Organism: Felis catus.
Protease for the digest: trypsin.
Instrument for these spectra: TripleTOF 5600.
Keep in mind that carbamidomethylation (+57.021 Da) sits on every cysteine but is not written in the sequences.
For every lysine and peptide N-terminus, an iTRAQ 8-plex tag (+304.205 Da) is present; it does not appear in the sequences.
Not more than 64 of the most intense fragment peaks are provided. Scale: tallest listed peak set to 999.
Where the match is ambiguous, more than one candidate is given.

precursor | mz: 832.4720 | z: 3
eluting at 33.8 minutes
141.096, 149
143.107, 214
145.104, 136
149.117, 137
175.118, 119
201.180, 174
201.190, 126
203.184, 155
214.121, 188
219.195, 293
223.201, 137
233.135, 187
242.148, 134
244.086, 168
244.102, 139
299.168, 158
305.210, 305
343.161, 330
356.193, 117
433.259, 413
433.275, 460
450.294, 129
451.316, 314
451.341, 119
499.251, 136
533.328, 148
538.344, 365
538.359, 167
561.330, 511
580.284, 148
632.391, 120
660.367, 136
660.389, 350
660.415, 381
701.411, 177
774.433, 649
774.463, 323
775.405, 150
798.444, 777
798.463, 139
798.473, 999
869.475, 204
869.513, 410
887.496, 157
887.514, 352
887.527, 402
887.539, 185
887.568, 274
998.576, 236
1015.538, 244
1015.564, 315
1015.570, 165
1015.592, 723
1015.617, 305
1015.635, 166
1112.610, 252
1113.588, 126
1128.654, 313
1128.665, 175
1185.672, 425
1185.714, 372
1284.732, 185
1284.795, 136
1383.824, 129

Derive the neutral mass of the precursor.
Take the m/z, subtract 1.00728, multiply what remains by 3, and you get 2494.394 Da.

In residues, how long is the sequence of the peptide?
The peptide has 17 residues.

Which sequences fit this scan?
QQVNLQIGVVNEAPYSK
Confidence: 0.99

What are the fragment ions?
299.17: internal QIG
305.21: intact tag
343.16: internal VNE
356.19: internal NLQ
433.28: b1+
451.32: y1+
533.33: a2+
538.34: y2+
561.33: b2+
632.39: a3+
660.39: b3+
701.41: y3+
774.43: b4+
798.46: y4+
869.51: y5+
887.53: b5+
998.58: b6-NH3+
1015.59: b6+
1112.61: y7+
1128.67: b7+
1185.67: b8+
1383.82: b10+

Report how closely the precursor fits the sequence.
That is an error of -2.5 ppm, since the calculated m/z is 832.4741.

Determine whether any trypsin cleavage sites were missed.
Missed sites: 0.

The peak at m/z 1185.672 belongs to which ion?
The ion observed at m/z 1185.672 is b8+. It represents the first 8 residues (QQVNLQIG), charge 1+.